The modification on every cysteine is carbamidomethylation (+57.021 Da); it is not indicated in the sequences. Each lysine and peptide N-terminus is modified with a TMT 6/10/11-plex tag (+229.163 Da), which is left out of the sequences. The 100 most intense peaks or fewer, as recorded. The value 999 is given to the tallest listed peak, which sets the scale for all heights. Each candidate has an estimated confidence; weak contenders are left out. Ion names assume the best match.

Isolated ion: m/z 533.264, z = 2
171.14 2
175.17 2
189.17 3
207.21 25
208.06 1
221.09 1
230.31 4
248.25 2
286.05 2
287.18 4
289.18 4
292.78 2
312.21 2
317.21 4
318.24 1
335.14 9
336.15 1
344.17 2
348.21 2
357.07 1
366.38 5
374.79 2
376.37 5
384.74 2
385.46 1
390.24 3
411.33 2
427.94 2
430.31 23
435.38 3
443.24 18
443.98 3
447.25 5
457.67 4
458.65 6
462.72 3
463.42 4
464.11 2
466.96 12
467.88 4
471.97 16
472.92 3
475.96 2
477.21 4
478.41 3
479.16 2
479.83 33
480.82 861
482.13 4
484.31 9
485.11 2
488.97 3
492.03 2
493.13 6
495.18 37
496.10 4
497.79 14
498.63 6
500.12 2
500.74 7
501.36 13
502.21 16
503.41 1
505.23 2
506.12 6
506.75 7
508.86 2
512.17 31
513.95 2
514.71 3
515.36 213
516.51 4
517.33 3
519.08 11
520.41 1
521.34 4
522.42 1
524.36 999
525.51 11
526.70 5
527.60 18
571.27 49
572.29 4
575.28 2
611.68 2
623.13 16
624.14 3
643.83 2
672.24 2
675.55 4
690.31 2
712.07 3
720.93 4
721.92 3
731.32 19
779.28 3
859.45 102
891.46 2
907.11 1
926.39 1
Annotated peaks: 207.21 [y(2)], 495.18 [y(4)], 571.27 [b(4)], 859.45 [b(6)], 524.36 [prec-H2O 2+], 496.10 [y(4) isotope], 572.29 [b(4) isotope]
Ranking:
1. GGVQCQTS (almost certain)
PTMs: only the fixed ones
Chemical formula: C39[13C]4H73N12[15N]O16S
Monoisotopic mass: 1064.5123 Da
Matched intensity: 44%
Source protein: DnaJ homolog subfamily A member 1 (Dnaja1, P63037)
Protein positions: 390-397
Species: Mus musculus
Neutral mass: 1064.513 Da

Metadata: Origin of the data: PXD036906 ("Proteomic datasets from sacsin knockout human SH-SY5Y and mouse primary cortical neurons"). Species: Mus musculus. Cleavage enzyme: trypsin. Precursor fragmentation: CID. Fragment masses are of low resolution, good to about 0.5 m/z.